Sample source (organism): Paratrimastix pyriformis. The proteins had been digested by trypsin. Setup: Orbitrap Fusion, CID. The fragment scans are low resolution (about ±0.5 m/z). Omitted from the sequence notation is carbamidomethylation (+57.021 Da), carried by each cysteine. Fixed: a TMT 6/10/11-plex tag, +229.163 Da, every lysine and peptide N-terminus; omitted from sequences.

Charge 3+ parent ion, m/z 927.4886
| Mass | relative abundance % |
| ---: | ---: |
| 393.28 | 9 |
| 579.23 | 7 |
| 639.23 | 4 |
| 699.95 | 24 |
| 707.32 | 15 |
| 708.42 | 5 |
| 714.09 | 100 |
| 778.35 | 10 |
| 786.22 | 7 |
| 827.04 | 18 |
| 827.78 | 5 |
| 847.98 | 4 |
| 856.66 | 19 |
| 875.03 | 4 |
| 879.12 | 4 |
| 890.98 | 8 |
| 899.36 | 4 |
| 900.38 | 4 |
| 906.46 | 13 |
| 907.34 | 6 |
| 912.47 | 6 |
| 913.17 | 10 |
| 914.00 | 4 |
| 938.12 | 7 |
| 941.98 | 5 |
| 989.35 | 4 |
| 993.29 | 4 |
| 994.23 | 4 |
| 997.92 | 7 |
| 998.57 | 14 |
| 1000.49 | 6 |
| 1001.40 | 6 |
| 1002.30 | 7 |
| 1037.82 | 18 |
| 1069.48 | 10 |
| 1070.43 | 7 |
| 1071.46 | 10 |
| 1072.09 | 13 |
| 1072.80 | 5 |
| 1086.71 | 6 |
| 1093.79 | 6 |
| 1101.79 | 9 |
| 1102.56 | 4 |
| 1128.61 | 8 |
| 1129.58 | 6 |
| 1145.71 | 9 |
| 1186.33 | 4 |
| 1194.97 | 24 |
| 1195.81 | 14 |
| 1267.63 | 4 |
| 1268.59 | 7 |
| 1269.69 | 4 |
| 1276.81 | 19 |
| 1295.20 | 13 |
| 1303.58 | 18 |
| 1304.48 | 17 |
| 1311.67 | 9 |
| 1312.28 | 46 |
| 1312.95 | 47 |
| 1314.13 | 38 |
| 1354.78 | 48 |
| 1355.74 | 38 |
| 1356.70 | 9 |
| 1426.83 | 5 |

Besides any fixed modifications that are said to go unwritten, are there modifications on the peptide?
Negative.

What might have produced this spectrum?
YWQAQYKPEQTLFFTSER (prob. 99%)

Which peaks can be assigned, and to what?
639.23 [y5] | 786.22 [y6 +F] | 899.36 [y7 +L] | 1000.49 [y8 +T] | 1128.61 [y9 +Q] | 1354.78 [y11 +PE] | 856.66 [y12 2+ +K] | 938.12 [y13 2+ +Y] | 1037.82 [y15 2+ +AQ] | 1101.79 [y16 2+ +Q] | 1194.97 [y17 2+ +W] | 393.28 [b1 +Y] | 579.23 [b2 +W] | 707.32 [b3 +Q] | 778.35 [b4 +A] | 906.46 [b5 +Q] | 1069.48 [b6 +Y] | 1426.83 [b7 +K] | 714.09 [b7 2+] | 827.04 [b9 2+ +PE] | 890.98 [b10 2+ +Q] | 997.92 [b12 2+ +TL] | 1071.46 [b13 2+ +F] | 1303.58 [b17 2+] | 708.42 [b3 isotope] | 907.34 [b5 isotope] | 1070.43 [b6 isotope] | 1129.58 [y9 isotope] | 1355.74 [y11 isotope]

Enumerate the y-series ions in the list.
y5, y6, y7, y8, y9, y11, y12, y13, y15, y16 and y17.

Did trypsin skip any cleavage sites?
Count: 0.